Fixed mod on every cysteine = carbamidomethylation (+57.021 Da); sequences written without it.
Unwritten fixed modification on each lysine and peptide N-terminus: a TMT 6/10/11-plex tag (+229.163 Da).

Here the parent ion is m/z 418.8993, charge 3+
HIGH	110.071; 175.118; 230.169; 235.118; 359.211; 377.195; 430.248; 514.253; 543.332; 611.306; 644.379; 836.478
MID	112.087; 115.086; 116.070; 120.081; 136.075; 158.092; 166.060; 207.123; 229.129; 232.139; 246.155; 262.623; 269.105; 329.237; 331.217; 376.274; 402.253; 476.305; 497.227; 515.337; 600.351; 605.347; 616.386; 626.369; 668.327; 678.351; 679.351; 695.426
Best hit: EALTPHMAR
Estimated confidence: 99%
Formula: C51[13C]4H92N15[15N]O15S; Mass error: +0.6 ppm; Source protein: Importin N-terminal domain-containing protein (NEMVEDRAFT_v1g243273, A7S6U9); Location: 289-297; Precursor neutral mass: 1253.676 Da; Order taken from the database: none
Peaks accounted for: y1 175.118, y2 246.155, y3 377.195, y4 514.253, y5 611.306, b1 359.211, b2 430.248, b3 543.332, b4 644.379, y1-NH3 158.092, y2-NH3 229.129, y4-NH3 497.227, b4-H2O 626.369, a1 331.217, a2 402.253, a3 515.337, a4 616.386, int PH-CO 207.123, int PH 235.118, int HM 269.105, immonium H 110.071, immonium R-NH3 112.087, cleaved tag 230.169

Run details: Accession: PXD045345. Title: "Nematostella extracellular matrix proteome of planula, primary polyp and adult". Organism of origin: Nematostella vectensis. Proteins were digested with trypsin. Acquisition was done on Q Exactive.